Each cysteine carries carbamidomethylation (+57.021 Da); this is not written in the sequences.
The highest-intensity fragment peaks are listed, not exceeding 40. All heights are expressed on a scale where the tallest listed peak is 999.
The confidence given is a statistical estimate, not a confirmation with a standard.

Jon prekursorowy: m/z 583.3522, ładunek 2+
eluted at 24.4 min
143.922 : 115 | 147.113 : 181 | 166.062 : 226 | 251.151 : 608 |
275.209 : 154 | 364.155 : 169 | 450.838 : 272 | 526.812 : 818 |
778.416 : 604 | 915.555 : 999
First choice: IHELEK[+27.9949]IKK [probable]
Mods: formylation on K6; Chemical formula: C53H92N14O15; Calculated mass: 1164.6867 Da; Error: +2.7 ppm; Cleavages seen: 5 of 8
Fragment matches: 915.56 (y7) | 526.81 (y8++) | 251.15 (b2) | 778.42 (b6) | 147.11 (y1) | 275.21 (y2)

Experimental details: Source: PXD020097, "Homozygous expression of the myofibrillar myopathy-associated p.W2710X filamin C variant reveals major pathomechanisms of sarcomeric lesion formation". The biological source of the sample is Mus musculus. The sample: material: soleus muscle fiber sarcoplasm, laser-microdissected; extract: tryptic digest. The digesting enzyme was trypsin. Tandem mass spectra were obtained on Q Exactive.